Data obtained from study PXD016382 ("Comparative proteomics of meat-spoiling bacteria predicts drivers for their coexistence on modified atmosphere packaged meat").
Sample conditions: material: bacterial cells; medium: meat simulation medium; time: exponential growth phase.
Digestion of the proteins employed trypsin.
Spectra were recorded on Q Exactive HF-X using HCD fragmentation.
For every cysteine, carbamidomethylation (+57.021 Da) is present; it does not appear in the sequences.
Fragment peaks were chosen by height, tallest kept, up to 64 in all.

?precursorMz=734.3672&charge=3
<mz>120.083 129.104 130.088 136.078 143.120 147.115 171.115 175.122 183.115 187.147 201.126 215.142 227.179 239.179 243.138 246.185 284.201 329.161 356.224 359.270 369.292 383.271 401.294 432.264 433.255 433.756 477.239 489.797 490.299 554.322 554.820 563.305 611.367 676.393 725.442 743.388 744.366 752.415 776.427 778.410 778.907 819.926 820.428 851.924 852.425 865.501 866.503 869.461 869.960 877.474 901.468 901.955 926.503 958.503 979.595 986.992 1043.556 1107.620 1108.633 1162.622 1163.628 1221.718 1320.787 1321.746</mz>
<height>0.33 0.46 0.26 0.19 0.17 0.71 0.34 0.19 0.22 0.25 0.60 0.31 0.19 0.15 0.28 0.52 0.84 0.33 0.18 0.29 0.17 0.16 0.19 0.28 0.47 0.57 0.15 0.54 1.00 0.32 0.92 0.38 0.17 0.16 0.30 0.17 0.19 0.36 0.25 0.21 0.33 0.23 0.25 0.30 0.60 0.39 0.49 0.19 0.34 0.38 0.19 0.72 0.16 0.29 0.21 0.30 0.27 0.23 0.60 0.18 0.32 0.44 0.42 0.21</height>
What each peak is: y1 +R = 175.122; y4 +GTV = 432.264; y5 +M = 563.305; y6 +L = 676.393; y13(2+) = 744.366; y18(2+) = 986.992; a2 = 201.126; immonium Y = 136.078
Assignment: EVGLTDVHLDEN[Ammonia-loss]GYLMGTVR
Match confidence: 35%
Precursor neutral mass: 2200.080 Da